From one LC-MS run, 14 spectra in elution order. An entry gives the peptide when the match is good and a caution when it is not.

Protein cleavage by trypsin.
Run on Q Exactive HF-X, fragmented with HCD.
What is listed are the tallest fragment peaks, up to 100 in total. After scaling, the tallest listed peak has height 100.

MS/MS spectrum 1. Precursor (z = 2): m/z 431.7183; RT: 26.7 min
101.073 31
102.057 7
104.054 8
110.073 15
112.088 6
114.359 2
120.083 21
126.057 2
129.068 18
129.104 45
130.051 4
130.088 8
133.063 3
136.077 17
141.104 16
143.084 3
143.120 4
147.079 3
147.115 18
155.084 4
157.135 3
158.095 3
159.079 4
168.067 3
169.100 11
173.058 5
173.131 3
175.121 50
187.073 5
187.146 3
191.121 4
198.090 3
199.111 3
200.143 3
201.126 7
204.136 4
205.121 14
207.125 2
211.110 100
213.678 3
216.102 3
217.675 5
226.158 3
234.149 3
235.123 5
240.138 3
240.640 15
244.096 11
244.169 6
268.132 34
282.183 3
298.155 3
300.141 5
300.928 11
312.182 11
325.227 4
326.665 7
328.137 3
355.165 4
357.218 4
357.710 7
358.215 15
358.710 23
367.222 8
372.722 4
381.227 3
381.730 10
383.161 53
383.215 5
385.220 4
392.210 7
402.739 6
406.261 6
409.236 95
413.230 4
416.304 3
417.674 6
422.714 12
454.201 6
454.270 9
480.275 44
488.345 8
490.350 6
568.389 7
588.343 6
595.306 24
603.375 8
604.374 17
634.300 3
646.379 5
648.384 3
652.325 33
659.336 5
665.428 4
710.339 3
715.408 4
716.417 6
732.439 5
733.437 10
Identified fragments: [(175.121, "y1 +R"), (312.182, "y2 +H"), (409.236, "y3 +P"), (480.275, "y4 +A"), (240.640, "y4(2+)"), (595.306, "y5 +D"), (298.155, "y5(2+)"), (652.325, "y6 +G"), (326.665, "y6(2+)"), (211.110, "b2 +IN[-17.0265]"), (268.132, "b3 +G"), (383.161, "b4 +D"), (454.201, "b5 +A"), (158.095, "y1-NH3"), (392.210, "y3-NH3"), (240.138, "a3"), (355.165, "a4"), (422.714, "p-H2O(2+)"), (141.104, "int. AP-CO"), (159.079, "int. DA-CO"), (169.100, "int. AP"), (173.058, "int. GD"), (187.073, "int. DA"), (207.125, "int. PH-CO"), (235.123, "int. PH"), (244.096, "int. GDA"), (110.073, "immonium H"), (112.088, "immonium R-NH3")]
Matches:
* IN[-17.0265]GDAPHR (confidence 70%)
* something else (confidence 30%)

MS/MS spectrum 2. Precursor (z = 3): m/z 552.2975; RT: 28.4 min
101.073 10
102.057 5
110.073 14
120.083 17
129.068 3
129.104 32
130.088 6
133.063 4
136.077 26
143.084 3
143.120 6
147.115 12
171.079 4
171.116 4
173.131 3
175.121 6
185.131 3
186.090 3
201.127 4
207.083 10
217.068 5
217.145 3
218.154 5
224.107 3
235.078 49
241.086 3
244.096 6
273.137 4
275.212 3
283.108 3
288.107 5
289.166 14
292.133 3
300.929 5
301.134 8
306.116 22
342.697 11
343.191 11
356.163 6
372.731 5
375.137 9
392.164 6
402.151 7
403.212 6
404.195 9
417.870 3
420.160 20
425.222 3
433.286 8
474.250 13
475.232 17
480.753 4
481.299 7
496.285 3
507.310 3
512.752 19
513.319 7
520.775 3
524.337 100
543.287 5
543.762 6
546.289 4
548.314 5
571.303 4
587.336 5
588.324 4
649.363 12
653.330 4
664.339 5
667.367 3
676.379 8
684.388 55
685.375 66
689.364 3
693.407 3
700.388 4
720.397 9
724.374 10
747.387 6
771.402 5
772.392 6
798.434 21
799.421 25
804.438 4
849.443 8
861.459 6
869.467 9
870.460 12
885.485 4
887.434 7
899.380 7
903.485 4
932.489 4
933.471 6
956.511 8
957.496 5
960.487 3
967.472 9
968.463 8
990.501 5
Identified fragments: [(147.115, "y1 +K"), (275.212, "y2 +K"), (433.286, "y4 +GT"), (217.145, "y4(2+)"), (548.314, "y5 +D"), (649.363, "y6 +T"), (720.397, "y7 +A"), (849.443, "y8 +E"), (425.222, "y8(2+)"), (513.319, "b5"), (676.379, "b6 +Y"), (804.438, "b7 +Q"), (933.471, "b8 +E"), (129.104, "y1-H2O"), (130.088, "y1-NH3"), (960.487, "y9-NH3"), (496.285, "b5-NH3"), (101.073, "immonium Q"), (102.057, "immonium E"), (136.077, "immonium Y")]
Matches:
* KALEAYQEATDGTKK at M+2 (confidence 90%)

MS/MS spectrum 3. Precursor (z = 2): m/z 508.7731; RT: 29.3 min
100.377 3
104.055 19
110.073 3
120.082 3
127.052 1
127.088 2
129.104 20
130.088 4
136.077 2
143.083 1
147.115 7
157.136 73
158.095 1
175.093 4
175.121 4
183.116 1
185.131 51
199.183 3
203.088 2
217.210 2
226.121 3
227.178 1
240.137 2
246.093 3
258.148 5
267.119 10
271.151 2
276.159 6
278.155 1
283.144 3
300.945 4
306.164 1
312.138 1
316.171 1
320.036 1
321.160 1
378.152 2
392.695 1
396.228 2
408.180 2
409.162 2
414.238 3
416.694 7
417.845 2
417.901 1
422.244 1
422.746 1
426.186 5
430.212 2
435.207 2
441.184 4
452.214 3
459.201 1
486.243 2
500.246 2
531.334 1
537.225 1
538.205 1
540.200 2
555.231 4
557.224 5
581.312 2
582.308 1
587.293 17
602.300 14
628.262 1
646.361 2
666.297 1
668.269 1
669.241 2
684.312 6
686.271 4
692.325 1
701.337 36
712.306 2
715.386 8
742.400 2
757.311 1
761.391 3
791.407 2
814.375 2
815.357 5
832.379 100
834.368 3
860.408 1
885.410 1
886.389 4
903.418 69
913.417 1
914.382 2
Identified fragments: [(175.121, "y1 +R"), (602.300, "y4 +TYY"), (715.386, "y5 +I"), (422.244, "y6(2+) +K"), (414.238, "b4"), (258.148, "b5(2+) +T"), (158.095, "y1-NH3"), (321.160, "y2-NH3"), (283.144, "b3-H2O"), (396.228, "b4-H2O"), (136.077, "immonium Y"), (422.746, "y6(2+)+i")]
Matches:
* GDKITYYR at M+1 (confidence 80%)
* something else (confidence 20%)

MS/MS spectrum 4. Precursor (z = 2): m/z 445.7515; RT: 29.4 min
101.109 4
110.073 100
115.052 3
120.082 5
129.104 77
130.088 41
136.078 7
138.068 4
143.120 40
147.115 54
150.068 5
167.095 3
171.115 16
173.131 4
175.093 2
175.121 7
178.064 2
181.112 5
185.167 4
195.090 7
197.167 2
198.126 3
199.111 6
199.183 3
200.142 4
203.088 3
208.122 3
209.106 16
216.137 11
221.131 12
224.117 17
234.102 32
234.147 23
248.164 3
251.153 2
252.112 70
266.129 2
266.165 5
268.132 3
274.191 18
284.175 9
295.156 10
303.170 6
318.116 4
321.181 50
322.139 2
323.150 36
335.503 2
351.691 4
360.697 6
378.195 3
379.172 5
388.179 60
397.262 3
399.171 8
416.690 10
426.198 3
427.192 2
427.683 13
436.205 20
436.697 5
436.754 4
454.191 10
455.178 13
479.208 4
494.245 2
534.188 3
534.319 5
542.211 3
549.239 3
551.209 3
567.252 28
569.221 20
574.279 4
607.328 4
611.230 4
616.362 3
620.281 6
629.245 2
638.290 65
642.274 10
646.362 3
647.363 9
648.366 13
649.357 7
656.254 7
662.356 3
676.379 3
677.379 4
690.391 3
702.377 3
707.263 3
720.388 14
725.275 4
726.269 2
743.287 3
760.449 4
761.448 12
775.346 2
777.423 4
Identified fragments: [(147.115, "y1 +K"), (284.175, "y2 +H"), (397.262, "y3 +L"), (534.319, "y4 +H"), (720.388, "y6 +AD"), (360.697, "y6(2+)"), (171.115, "b2 +GL"), (494.245, "b5 +ADH"), (607.328, "b6 +L"), (129.104, "y1-H2O"), (130.088, "y1-NH3"), (266.165, "y2-H2O"), (702.377, "y6-H2O"), (351.691, "y6-H2O(2+)"), (143.120, "a2"), (101.109, "immonium K"), (110.073, "immonium H")]
Matches:
* GLADHLHK (confidence 95%)

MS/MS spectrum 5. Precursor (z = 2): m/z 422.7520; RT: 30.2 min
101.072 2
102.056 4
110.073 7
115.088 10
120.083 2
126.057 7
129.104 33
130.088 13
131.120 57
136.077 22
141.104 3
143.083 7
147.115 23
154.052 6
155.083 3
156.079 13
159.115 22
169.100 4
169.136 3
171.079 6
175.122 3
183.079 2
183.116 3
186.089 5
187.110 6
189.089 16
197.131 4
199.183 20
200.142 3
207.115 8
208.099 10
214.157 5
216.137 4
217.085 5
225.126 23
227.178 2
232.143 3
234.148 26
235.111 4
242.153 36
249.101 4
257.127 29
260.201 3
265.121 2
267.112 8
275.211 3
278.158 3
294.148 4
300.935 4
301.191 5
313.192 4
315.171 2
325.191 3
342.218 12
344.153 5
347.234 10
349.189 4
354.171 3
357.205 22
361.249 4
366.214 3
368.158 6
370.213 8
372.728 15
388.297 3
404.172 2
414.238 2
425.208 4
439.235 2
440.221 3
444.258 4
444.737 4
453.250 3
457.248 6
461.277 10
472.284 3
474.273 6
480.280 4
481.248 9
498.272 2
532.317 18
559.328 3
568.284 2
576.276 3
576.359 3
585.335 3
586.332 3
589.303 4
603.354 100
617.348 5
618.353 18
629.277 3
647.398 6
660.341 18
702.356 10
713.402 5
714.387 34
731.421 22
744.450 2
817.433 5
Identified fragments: [(147.115, "y1 +K"), (234.148, "y2 +S"), (347.234, "y3 +I"), (461.277, "y4 +N"), (532.317, "y5 +A"), (603.354, "y6 +A"), (731.421, "y7 +Q"), (242.153, "b2 +LQ"), (313.192, "b3 +A"), (498.272, "b5 +AN"), (129.104, "y1-H2O"), (130.088, "y1-NH3"), (216.137, "y2-H2O"), (586.332, "y6-NH3"), (713.402, "y7-H2O"), (714.387, "y7-NH3"), (357.205, "y7-H2O(2+)"), (225.126, "b2-NH3"), (366.214, "b4-H2O"), (481.248, "b5-NH3"), (214.157, "a2"), (414.238, "p-NH3(2+)"), (257.127, "int. AAN"), (315.171, "int. NIS"), (370.213, "int. AANI"), (101.072, "immonium Q")]
Matches:
* LQAANISK (confidence 99%)

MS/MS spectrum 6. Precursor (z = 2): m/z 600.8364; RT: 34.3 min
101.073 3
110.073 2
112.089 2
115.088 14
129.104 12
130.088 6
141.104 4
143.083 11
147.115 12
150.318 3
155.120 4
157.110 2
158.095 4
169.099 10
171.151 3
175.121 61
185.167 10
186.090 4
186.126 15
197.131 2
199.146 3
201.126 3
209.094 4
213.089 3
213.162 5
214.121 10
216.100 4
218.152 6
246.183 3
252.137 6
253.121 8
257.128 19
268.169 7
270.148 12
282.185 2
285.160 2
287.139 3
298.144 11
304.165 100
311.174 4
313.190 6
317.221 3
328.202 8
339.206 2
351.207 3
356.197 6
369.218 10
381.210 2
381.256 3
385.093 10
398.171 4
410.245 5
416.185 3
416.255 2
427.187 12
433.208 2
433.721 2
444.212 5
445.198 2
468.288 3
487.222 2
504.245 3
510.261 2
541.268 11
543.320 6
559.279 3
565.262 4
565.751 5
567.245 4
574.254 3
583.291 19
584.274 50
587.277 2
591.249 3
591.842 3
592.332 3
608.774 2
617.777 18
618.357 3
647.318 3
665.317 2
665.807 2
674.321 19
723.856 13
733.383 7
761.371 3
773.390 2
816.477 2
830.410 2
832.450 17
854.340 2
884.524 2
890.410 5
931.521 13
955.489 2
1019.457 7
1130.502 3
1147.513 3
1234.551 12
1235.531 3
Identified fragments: no ion series assigned
Matches: unknown

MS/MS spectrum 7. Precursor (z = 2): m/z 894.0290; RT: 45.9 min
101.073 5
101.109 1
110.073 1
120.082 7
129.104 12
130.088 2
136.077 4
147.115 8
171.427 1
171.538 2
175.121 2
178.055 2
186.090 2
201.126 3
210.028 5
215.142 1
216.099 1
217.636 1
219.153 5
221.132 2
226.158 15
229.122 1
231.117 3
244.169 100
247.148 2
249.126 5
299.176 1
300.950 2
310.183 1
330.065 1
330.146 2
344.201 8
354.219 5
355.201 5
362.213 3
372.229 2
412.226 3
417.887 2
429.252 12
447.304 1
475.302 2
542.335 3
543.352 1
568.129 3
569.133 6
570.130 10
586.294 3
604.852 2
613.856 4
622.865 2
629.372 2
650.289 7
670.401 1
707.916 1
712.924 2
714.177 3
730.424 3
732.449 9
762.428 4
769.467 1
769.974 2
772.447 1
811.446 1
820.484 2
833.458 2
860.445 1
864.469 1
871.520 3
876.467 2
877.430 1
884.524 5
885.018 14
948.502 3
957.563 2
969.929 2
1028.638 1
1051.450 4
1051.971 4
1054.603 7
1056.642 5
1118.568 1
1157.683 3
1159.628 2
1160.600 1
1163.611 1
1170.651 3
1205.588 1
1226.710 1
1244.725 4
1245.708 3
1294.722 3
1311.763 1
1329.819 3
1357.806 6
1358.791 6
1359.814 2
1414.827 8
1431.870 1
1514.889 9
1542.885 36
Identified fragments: [(147.115, "y1 +K"), (244.169, "y2 +P"), (372.229, "y3 +Q"), (429.252, "y4 +G"), (542.335, "y5 +I"), (629.372, "y6 +S"), (730.424, "y7 +T"), (1054.603, "y10 +PQV"), (1311.763, "y12 +TR"), (712.924, "y13(2+) +I"), (769.467, "y14(2+) +I"), (249.126, "b2 +FT"), (362.213, "b3 +I"), (475.302, "b4 +I"), (732.449, "b6 +TR"), (957.563, "b8 +PQ"), (1056.642, "b9 +V"), (1157.683, "b10 +T"), (1244.725, "b11 +S"), (622.865, "b11(2+)"), (1357.806, "b12 +I"), (1414.827, "b13 +G"), (707.916, "b13(2+)"), (1542.885, "b14 +Q"), (129.104, "y1-H2O"), (130.088, "y1-NH3"), (226.158, "y2-H2O"), (354.219, "y3-H2O"), (355.201, "y3-NH3"), (412.226, "y4-NH3"), (1294.722, "y12-NH3"), (231.117, "b2-H2O"), (344.201, "b3-H2O"), (1226.710, "b11-H2O"), (613.856, "b11-H2O(2+)"), (670.401, "b12-H2O(2+)"), (221.132, "a2"), (447.304, "a4"), (1028.638, "a9"), (1514.889, "a14"), (884.524, "p-H2O(2+)"), (885.018, "p-NH3(2+)"), (186.090, "int. GQ"), (201.126, "int. VT"), (215.142, "int. TI"), (299.176, "int. IGQ"), (101.073, "immonium Q"), (101.109, "immonium K"), (120.082, "immonium F"), (769.974, "y14(2+)+i")]
Matches:
* FTIITRPQVTSIGQPK at M+1 (confidence 99%)

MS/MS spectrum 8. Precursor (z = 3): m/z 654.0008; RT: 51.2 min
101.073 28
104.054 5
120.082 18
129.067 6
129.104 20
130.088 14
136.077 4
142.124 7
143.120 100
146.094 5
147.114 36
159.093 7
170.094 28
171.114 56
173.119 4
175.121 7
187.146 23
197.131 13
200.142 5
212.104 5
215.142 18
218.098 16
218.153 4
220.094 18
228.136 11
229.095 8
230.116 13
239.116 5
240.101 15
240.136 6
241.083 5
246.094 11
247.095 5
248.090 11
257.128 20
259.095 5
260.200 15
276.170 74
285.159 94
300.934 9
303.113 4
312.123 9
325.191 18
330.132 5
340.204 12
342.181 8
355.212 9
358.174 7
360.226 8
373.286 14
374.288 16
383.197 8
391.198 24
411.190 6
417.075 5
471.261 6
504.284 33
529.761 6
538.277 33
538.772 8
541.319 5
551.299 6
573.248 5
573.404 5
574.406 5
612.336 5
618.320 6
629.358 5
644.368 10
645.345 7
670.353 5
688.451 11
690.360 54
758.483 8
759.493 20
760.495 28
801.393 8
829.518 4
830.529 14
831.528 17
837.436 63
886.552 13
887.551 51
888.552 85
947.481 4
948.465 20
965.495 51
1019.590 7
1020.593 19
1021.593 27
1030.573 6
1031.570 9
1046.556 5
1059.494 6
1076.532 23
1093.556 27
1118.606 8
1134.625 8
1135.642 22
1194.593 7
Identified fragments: [(147.114, "y1 +K"), (218.153, "y2 +A"), (355.212, "y3 +H"), (541.319, "y5 +SV"), (670.353, "y6 +E"), (801.393, "y7 +M"), (948.465, "y8 +F"), (1076.532, "y9 +Q"), (538.772, "y9(2+)"), (259.095, "b2 +EE"), (330.132, "b3 +A"), (129.104, "y1-H2O"), (130.088, "y1-NH3"), (200.142, "y2-H2O"), (1059.494, "y9-NH3"), (529.761, "y9-H2O(2+)"), (241.083, "b2-H2O"), (312.123, "b3-H2O"), (411.190, "b4-H2O"), (101.073, "immonium Q"), (104.054, "immonium M"), (120.082, "immonium F")]
Matches:
* EEAVLNNIQFMESVHAK at M+1 (confidence 80%)
* something else (confidence 20%)

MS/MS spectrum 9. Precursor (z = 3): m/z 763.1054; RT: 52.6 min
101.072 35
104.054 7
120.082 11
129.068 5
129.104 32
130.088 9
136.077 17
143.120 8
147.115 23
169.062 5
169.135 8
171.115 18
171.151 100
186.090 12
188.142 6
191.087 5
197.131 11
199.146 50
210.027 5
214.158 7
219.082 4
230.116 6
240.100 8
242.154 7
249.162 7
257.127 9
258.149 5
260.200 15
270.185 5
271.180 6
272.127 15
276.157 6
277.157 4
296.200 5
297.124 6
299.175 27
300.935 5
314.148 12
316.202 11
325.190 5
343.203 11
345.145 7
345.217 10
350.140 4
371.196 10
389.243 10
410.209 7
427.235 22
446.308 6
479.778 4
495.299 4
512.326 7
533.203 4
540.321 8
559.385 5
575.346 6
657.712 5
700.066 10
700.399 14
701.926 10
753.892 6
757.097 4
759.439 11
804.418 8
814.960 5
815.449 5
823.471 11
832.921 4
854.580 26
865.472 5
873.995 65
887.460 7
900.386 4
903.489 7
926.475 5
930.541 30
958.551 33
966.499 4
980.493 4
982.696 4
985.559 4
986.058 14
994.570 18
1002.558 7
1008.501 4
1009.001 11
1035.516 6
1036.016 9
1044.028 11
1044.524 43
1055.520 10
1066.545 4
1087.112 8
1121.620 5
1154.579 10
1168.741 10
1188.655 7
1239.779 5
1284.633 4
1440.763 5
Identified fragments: [(147.115, "y1 +K"), (260.200, "y2 +L"), (446.308, "y4 +SV"), (559.385, "y5 +L"), (854.580, "y8 +PVV"), (1168.741, "y11 +GEK"), (1239.779, "y12 +A"), (701.926, "y13(2+) +Y"), (759.439, "y14(2+) +D"), (823.471, "y15(2+) +Q"), (873.995, "y16(2+) +T"), (930.541, "y17(2+) +I"), (994.570, "y18(2+) +Q"), (1087.112, "y20(2+) +GQ"), (171.115, "b2 +LG"), (299.175, "b3 +Q"), (427.235, "b4 +Q"), (540.321, "b5 +I"), (129.104, "y1-H2O"), (130.088, "y1-NH3"), (814.960, "y15-NH3(2+)"), (865.472, "y16-NH3(2+)"), (985.559, "y18-H2O(2+)"), (986.058, "y18-NH3(2+)"), (410.209, "b4-NH3"), (143.120, "a2"), (271.180, "a3"), (512.326, "a5"), (757.097, "p-NH3(3+)"), (296.200, "int. PVV"), (314.148, "int. GQQ"), (325.190, "int. QIT-H2O"), (343.203, "int. QIT"), (345.145, "int. TQD"), (350.140, "int. DYA"), (101.072, "immonium Q"), (136.077, "immonium Y")]
Matches:
* LGQQITQDYAGEKPVVLSVLK at M+1 (confidence 99%)

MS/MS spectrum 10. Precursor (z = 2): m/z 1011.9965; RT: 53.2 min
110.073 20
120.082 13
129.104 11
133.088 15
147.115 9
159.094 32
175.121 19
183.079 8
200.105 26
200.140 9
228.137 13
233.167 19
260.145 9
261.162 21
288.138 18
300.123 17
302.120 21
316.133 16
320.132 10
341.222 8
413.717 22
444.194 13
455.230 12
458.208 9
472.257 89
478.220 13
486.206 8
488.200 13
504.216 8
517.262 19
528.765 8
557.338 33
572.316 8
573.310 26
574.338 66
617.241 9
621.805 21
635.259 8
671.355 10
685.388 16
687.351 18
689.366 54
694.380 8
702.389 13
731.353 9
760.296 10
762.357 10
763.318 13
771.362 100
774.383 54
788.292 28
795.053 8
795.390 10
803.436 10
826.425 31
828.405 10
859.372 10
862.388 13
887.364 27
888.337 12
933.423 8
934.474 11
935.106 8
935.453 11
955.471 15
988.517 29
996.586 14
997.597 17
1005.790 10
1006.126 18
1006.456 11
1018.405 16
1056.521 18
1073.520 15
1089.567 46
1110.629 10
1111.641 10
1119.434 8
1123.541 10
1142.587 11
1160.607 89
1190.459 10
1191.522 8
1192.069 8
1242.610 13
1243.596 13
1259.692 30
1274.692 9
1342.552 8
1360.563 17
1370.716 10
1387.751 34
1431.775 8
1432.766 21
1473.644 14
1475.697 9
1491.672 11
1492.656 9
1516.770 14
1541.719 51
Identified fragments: [(147.115, "y1 +K"), (261.162, "y2 +N"), (472.257, "y4 +PN"), (573.310, "y5 +T"), (687.351, "y6 +N"), (774.383, "y7 +S"), (988.517, "y9 +TI"), (1089.567, "y10 +T"), (1160.607, "y11 +A"), (1516.770, "y14 +EQV"), (320.132, "b3 +MST"), (635.259, "b5 +WE"), (763.318, "b6 +Q"), (862.388, "b7 +V"), (933.423, "b8 +A"), (129.104, "y1-H2O"), (455.230, "y4-NH3"), (1142.587, "y11-H2O"), (1370.716, "y13-NH3"), (302.120, "b3-H2O"), (488.200, "b4-H2O"), (617.241, "b5-H2O"), (444.194, "int. WEQ"), (504.216, "int. STWE"), (159.094, "immonium W")]
Matches:
* MSTWEQVATTISNTPNNK at M+1 (confidence 99%)

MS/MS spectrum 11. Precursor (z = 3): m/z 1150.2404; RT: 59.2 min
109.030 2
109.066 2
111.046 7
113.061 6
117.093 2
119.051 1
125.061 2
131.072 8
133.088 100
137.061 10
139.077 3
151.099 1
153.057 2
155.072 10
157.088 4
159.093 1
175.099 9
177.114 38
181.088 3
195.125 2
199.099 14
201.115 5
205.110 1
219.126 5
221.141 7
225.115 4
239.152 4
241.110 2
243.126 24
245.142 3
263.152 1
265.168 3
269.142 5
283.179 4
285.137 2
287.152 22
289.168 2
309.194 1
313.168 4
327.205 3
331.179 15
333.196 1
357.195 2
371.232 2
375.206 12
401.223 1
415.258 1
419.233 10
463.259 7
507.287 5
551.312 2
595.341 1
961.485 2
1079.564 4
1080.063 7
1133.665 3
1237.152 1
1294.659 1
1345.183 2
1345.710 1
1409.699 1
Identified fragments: [(1079.564, "y20(2+)"), (159.093, "immonium W"), (1080.063, "y20(2+)+i")]
Matches:
* WSEGGLETDSNIPVNEAATGLHYGQNIFEGLK at M+2 (confidence 45%)
* something else (confidence 55%)

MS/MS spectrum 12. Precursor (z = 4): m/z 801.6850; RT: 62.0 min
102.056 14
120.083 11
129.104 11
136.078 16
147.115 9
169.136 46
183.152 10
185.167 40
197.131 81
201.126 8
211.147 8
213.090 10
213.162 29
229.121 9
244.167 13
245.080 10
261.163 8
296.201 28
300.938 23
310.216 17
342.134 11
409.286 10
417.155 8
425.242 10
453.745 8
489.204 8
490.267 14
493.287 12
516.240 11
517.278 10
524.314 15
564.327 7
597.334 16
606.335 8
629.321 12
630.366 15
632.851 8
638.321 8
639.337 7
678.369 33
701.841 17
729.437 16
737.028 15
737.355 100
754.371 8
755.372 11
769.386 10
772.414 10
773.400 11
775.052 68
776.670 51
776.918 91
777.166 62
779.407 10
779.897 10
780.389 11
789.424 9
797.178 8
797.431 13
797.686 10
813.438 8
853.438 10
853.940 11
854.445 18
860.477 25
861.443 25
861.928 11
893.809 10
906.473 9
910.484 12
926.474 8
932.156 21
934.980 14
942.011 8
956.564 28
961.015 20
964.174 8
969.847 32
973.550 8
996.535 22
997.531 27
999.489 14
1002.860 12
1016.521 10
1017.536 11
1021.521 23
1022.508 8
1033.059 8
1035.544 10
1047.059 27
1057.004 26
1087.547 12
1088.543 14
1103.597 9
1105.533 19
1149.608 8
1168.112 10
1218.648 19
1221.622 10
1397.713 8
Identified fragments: [(147.115, "y1 +K"), (493.287, "y4 +AM[+15.9949]K"), (564.327, "y5 +A"), (678.369, "y6 +N"), (906.473, "y8 +EV"), (453.745, "y8(2+)"), (1021.521, "y9 +D"), (1221.622, "y11 +TV"), (789.424, "y14(2+) +KEV"), (853.940, "y15(2+) +E"), (910.484, "y16(2+) +L"), (961.015, "y17(2+) +T"), (996.535, "y18(2+) +A"), (1047.059, "y19(2+) +T"), (1103.597, "y20(2+) +L"), (1168.112, "y21(2+) +E"), (1218.648, "y22(2+) +T"), (893.809, "y25(3+) +GSV"), (1397.713, "y26(2+) +D"), (932.156, "y26(3+)"), (969.847, "y27(3+) +I"), (1002.860, "y28(3+) +V"), (776.670, "y29(4+) +P"), (197.131, "b2 +VP"), (296.201, "b3 +V"), (409.286, "b4 +I"), (524.314, "b5 +D"), (997.531, "b10"), (942.011, "b18(2+)"), (129.104, "y1-H2O"), (1033.059, "b20-H2O(2+)"), (169.136, "a2"), (797.178, "p-NH3(4+)"), (310.216, "int. PVI"), (425.242, "int. PVID"), (102.056, "immonium E"), (776.918, "y29(4+)+i"), (777.166, "y29(4+)+2i"), (797.431, "p-NH3(4+)+i"), (797.686, "p-NH3(4+)+2i"), (854.445, "y15(2+)+i")]
Matches:
* VPVIDGSVTELTATLEKEVTVDEVNAAM[+15.9949]KK at M+1 (confidence 99%)

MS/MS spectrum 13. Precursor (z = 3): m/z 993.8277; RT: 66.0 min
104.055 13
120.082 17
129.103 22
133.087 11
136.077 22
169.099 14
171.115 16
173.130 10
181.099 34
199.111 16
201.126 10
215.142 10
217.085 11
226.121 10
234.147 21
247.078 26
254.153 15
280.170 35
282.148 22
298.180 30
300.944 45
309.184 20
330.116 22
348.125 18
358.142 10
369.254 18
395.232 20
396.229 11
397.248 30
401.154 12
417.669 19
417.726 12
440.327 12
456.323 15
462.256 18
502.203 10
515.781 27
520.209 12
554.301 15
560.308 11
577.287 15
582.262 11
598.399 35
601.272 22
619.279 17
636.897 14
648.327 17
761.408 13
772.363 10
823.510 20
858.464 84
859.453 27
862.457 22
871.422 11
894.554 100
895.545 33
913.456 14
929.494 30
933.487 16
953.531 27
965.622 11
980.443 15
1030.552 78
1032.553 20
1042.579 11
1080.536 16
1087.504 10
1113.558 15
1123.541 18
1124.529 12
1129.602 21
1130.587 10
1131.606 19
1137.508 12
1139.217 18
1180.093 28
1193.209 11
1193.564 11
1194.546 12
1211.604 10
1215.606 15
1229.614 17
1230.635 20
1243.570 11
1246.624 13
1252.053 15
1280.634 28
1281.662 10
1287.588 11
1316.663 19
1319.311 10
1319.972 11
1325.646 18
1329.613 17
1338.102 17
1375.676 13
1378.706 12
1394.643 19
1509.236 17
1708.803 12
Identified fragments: [(234.147, "y2 +SK"), (462.256, "y4 +VE"), (577.287, "y5 +D"), (648.327, "y6 +A"), (761.408, "y7 +L"), (862.457, "y8 +T"), (933.487, "y9 +A"), (1030.552, "y10 +P"), (515.781, "y10(2+)"), (1131.606, "y11 +T"), (1246.624, "y12 +D"), (1375.676, "y13 +E"), (913.456, "y17(2+)"), (1123.541, "y21(2+)"), (1180.093, "y22(2+) +I"), (1229.614, "y23(2+) +V"), (247.078, "b2 +MD"), (348.125, "b3 +T"), (520.209, "b5 +AT"), (619.279, "b6 +V"), (129.103, "y1-H2O"), (330.116, "b3-H2O"), (401.154, "b4-H2O"), (502.203, "b5-H2O"), (601.272, "b6-H2O"), (104.055, "immonium M"), (136.077, "immonium Y")]
Matches:
* MDTATVISGYLHDVVEDTPATLADVESK at M+2 (confidence 99%)

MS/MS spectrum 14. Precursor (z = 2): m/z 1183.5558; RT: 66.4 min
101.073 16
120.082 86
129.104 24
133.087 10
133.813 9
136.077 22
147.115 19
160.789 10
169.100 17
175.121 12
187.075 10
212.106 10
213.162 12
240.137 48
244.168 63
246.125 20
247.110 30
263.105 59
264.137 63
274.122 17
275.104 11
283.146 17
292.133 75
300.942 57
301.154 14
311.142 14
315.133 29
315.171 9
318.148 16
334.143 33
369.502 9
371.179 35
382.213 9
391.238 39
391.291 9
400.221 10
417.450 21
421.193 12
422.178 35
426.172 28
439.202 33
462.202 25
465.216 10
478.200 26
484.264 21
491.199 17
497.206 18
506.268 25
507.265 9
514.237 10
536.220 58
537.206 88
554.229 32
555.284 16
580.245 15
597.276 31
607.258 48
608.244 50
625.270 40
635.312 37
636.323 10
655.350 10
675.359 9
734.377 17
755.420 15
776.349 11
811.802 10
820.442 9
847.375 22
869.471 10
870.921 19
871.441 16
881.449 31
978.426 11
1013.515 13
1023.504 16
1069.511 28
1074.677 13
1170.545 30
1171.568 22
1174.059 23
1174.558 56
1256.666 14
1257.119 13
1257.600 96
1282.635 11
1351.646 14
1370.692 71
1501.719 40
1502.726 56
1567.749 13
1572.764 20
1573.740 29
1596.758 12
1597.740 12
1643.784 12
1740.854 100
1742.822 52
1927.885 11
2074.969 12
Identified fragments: [(147.115, "y1 +K"), (244.168, "y2 +P"), (391.238, "y3 +F"), (506.268, "y4 +D"), (635.312, "y5 +E"), (734.377, "y6 +V"), (881.449, "y7 +F"), (1069.511, "y9 +GM"), (1170.545, "y10 +T"), (1257.600, "y11 +S"), (1370.692, "y12 +L"), (1501.719, "y13 +M"), (1572.764, "y14 +A"), (1643.784, "y15 +A"), (1740.854, "y16 +P"), (870.921, "y16(2+)"), (292.133, "b2 +QY"), (439.202, "b3 +F"), (554.229, "b4 +D"), (625.270, "b5 +A"), (129.104, "y1-H2O"), (274.122, "b2-H2O"), (275.104, "b2-NH3"), (421.193, "b3-H2O"), (422.178, "b3-NH3"), (536.220, "b4-H2O"), (537.206, "b4-NH3"), (607.258, "b5-H2O"), (608.244, "b5-NH3"), (847.375, "b8-NH3"), (978.426, "b9-NH3"), (101.073, "a1"), (264.137, "a2"), (597.276, "a5"), (1174.059, "p-H2O(2+)"), (1174.558, "p-NH3(2+)"), (169.100, "int. AP"), (187.075, "int. DA"), (240.137, "int. APA"), (263.105, "int. FD"), (283.146, "int. YF-CO"), (311.142, "int. YF"), (334.143, "int. FDA"), (371.179, "int. PAAM"), (426.172, "int. YFD"), (484.264, "int. PAAML"), (497.206, "int. YFDA"), (120.082, "immonium F"), (136.077, "immonium Y"), (1502.726, "y13+i")]
Matches:
* QYFDAPAAMLSTGMFVEDFPK at M+1 (confidence 90%)